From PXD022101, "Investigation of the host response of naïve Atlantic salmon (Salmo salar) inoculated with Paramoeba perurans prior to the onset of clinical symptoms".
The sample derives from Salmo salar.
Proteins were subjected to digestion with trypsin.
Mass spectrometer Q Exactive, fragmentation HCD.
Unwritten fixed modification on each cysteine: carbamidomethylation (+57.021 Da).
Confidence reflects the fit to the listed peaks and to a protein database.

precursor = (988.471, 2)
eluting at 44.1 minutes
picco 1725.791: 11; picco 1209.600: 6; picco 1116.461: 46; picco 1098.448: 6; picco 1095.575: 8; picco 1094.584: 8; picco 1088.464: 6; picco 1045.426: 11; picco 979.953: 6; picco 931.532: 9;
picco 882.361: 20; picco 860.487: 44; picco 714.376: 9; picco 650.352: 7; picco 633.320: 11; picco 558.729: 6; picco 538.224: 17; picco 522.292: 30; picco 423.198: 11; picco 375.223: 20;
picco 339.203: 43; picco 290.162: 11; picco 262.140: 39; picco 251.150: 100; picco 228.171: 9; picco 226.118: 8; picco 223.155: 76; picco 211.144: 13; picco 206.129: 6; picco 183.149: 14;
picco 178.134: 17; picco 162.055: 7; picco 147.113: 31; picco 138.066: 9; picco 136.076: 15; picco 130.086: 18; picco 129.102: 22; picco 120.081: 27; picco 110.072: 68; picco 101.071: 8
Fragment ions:
y1	147.11
y2	262.14
y3	375.22
y4	522.29
y5	650.35
y7	860.49
y8	931.53
y9	1094.58
y10	1209.60
y15	1725.79
b2	251.15
b4	423.20
b5	538.22
b8	882.36
b9	1045.43
b10	1116.46
b10++	558.73
y1-H2O	129.10
y1-NH3	130.09
y5-NH3	633.32
b3-H2O	290.16
b10-H2O	1098.45
a2	223.16
a10	1088.46
precursor-NH3++	979.95
int. PL-CO	183.15
int. PL	211.14
int. PLQ	339.20
imm(Q)	101.07
imm(H)	110.07
imm(F)	120.08
imm(Y)	136.08
Best match: HLGDDTQDYAPLQFLDK - 0.99
Modifications: none; Formula: C88H130N22O30; Neutral mass: 1974.927 Da; Order taken from the database: H1-L2, G3-D4, T6-Q7, P11-L12